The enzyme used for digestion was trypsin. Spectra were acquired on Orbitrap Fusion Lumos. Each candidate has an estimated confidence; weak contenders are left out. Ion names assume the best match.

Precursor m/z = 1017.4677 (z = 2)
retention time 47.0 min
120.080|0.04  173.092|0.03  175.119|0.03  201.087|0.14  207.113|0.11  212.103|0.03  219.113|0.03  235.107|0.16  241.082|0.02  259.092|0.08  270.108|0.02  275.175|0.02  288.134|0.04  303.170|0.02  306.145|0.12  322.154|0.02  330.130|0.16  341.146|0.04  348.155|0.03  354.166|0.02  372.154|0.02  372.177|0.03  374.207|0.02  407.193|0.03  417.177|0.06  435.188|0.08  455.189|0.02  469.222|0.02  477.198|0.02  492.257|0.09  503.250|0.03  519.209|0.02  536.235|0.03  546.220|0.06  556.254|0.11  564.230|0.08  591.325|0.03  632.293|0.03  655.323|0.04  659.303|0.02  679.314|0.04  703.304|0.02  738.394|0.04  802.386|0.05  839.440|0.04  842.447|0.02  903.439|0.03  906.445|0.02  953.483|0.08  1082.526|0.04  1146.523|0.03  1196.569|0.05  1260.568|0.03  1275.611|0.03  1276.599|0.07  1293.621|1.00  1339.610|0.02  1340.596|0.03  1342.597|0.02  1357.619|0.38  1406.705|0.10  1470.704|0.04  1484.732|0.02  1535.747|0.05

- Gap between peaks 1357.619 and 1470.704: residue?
  That is a gap of 113.085, so it matches leucine or isoleucine (L/I) (residue mass 113.084).

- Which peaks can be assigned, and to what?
  1293.621 → y11-CH4SO+
1357.619 → y11+
330.130 → internal AEE
235.107 → b2+
306.145 → b3+
556.254 → y4+
207.113 → a2+
1406.705 → y12-CH4SO+
492.257 → y4-CH4SO+
564.230 → b5+
435.188 → b4+
953.483 → y8-CH4SO+
417.177 → b4-H2O+
546.220 → b5-H2O+
1196.569 → y10-CH4SO+
1535.747 → y13-CH4SO+
802.386 → y6+
1082.526 → y9-CH4SO+
120.080 → imm F
679.314 → y11++
655.323 → y5+
341.146 → internal PNE
738.394 → y6-CH4SO+
1470.704 → y12+
288.134 → b3-H2O+
839.440 → y7-CH4SO+
348.155 → internal FAE
175.119 → y1+
591.325 → y5-CH4SO+
536.235 → a5+
1260.568 → y10+
407.193 → a4+
903.439 → y7+
1340.596 → y11-NH3+
372.177 → internal EEL
1146.523 → y9+
455.189 → internal PNEN
659.303 → b6-H2O+
477.198 → internal FAEE
469.222 → y3+
1339.610 → y11-H2O+
322.154 → y2+
354.166 → internal EEL-H2O
703.304 → internal PNENTF

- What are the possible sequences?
  1. SFAEELPNENTFVSFM[+15.9949]R (firm, 99%)

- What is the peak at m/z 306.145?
  You are looking at b3+ at m/z 306.145, which corresponds to the first 3 residues (SFA), charge 1+.

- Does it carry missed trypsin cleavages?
  None were missed.